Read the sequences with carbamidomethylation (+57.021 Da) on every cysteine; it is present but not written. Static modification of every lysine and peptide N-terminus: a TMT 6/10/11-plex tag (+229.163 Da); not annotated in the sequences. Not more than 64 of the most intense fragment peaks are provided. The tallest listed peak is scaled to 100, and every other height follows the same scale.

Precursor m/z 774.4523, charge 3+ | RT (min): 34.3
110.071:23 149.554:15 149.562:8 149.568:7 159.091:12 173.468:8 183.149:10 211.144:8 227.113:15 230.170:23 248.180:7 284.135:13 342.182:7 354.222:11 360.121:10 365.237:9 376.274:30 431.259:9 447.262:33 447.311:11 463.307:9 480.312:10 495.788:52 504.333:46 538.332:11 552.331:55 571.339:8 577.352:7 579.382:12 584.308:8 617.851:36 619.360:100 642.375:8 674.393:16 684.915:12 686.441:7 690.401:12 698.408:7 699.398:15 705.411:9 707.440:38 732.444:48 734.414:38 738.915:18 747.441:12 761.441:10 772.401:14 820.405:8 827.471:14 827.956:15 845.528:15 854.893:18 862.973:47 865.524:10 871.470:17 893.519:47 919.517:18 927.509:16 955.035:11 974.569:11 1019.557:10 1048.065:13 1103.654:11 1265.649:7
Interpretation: LHVQWPIMLELIN(+0.98)GAK, almost certain
Mods: deamidation on N13; Chemical formula: C103[13C]8H179N23[15N]2O26S; Calculated monoisotopic mass: 2320.3383 Da; Share of listed intensity explained: 60%; Bond coverage: 14 of 15; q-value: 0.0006; From protein: Putative ubiquitin fusion degradation protein (CTHT_0006190, G0RYC4); Location: 64-79; Precursor neutral mass: 2320.335 Da
Annotated peaks:
m/z 110.071: immonium H
m/z 159.091: immonium W
m/z 183.149: internal-PI-28
m/z 211.144: internal-PI
m/z 230.170: intact tag
m/z 342.182: internal-PIM
m/z 354.222: b4^2
m/z 376.274: y1
m/z 447.262: b5^2
m/z 447.311: y2
m/z 480.312: b2
m/z 495.788: b6^2
m/z 504.333: y3
m/z 552.331: b7^2
m/z 579.382: b3
m/z 584.308: internal-PIMLE
m/z 617.851: b8^2
m/z 619.360: y4
m/z 674.393: b9^2
m/z 707.440: b4
m/z 732.444: y5
m/z 738.915: b10^2
m/z 845.528: y6
m/z 865.524: a5
m/z 893.519: b5
m/z 974.569: y7
m/z 1103.654: b7

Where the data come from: The sample under study is from Thermochaetoides thermophila. Conditions of this sample: strain: CGMCC 3.17990; material: mycelium; medium: CCM medium; time: 3 days growth; temperature: 30, 50 and 55 °C mixed in one TMT set; fraction: 1. Peptides were produced with trypsin as the protease. Peptides were fragmented with HCD and the spectra were recorded on Q Exactive Plus.